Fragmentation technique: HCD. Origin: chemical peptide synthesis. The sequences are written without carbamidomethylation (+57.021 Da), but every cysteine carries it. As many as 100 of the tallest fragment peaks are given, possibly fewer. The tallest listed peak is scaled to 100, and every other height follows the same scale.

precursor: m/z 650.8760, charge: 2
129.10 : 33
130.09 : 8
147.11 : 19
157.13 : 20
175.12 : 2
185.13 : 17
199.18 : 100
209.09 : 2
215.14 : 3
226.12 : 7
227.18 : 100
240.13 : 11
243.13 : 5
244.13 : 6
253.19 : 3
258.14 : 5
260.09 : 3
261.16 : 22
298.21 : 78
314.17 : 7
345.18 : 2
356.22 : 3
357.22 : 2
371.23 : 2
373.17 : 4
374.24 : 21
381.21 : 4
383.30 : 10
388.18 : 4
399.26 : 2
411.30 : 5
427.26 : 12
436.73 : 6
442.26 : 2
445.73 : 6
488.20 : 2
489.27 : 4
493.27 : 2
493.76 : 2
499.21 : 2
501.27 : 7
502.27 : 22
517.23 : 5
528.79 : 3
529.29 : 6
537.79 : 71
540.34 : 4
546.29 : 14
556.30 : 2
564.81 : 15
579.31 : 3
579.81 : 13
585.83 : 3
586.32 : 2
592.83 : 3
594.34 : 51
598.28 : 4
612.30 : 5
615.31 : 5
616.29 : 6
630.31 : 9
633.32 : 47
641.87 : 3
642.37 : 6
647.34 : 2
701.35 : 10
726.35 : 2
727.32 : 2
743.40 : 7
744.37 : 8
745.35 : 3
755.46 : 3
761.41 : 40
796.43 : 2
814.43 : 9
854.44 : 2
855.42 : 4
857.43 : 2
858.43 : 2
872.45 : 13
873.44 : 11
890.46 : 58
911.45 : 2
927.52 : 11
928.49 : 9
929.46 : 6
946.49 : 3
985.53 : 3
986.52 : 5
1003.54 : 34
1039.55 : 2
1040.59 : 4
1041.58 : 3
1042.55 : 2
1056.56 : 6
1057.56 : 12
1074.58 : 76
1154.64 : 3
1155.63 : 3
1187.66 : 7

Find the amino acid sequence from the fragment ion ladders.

Since the precursor at m/z 650.8760 has charge 2+, its neutral mass is 1299.737 Da.

y ions read from the C-terminal end; the starting point is water plus a proton (19.018):
y1 147.11: +128.09 = K
y2 261.16: +114.05 = N
y3 374.24: +113.08 = L/I
y4 489.27: +115.03 = D
y5 546.29: +57.02 = G
y6 633.32: +87.03 = S
y7 761.41: +128.09 = K
y8 890.46: +129.05 = E
y9 1003.54: +113.08 = L/I
y10 1074.58: +71.04 = A
y11 1187.66: +113.08 = L/I
How far from the last y ion to MH+? 113.08 = L/I

Take a proton (1.007) as the start and read the b series from the N-terminus:
b2 227.18: +226.17 = tentatively L/I + L/I
b3 298.21: +71.03 = A
b4 411.30: +113.09 = L/I
b5 540.34: +129.04 = E
b7 755.46: +215.12 = a gap, perhaps K + S
b9 927.52: +172.06 = a gap, perhaps D + G
b10 1040.59: +113.07 = L/I
b11 1154.64: +114.05 = N
(MH+ - H2O) less the final b ion: 128.09 = K

The matching sequence is ILAIEKSGDLNK, which has a calculated mass of 1299.740 Da. These steps cannot tell L from I.

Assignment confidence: near certain, 99%
Matched peaks: 199.18 [a2], 227.18 [b2], 298.21 [b3], 1074.58 [y10], 537.79 [y10 2+], 890.46 [y8], 594.34 [y11 2+], 633.32 [y6], 761.41 [y7], 1003.54 [y9], 129.10 [y1-H2O], 261.16 [y2], 502.27 [y9 2+], 374.24 [y3], 157.13 [internal-LA-CO], 147.11 [y1], 185.13 [internal-LA], 546.29 [y5], 872.45 [y8-H2O], 427.26 [internal-LAIE], 1057.56 [y10-NH3], 240.13 [internal-EK-H2O], 873.44 [y8-NH3], 927.52 [b9], 383.30 [a4], 130.09 [y1-NH3], 1187.66 [y11], 743.40 [y7-H2O], 314.17 [internal-AIE], 445.73 [y8 2+], 1056.56 [y10-H2O], 244.13 [y2-NH3], 616.29 [y6-NH3], 436.73 [y8-H2O 2+], 411.30 [b4], 243.13 [internal-IE], 258.14 [internal-EK], 615.31 [y6-H2O], 986.52 [y9-NH3], 540.34 [b5], 373.17 [internal-SGDL], 489.27 [y4], 1040.59 [b10], 388.18 [internal-KSGD], 381.21 [y7 2+], 641.87 [p-H2O 2+], 260.09 [internal-SGD], 755.46 [b7], 985.53 [y9-H2O], 528.79 [y10-H2O 2+], 215.14 [internal-IE-CO], 585.83 [y11-NH3 2+], 1154.64 [b11], 345.18 [internal-EKS], 371.23 [internal-IEK], 442.26 [internal-AIEK], 493.76 [y9-NH3 2+], 357.22 [y3-NH3], 493.27 [y9-H2O 2+]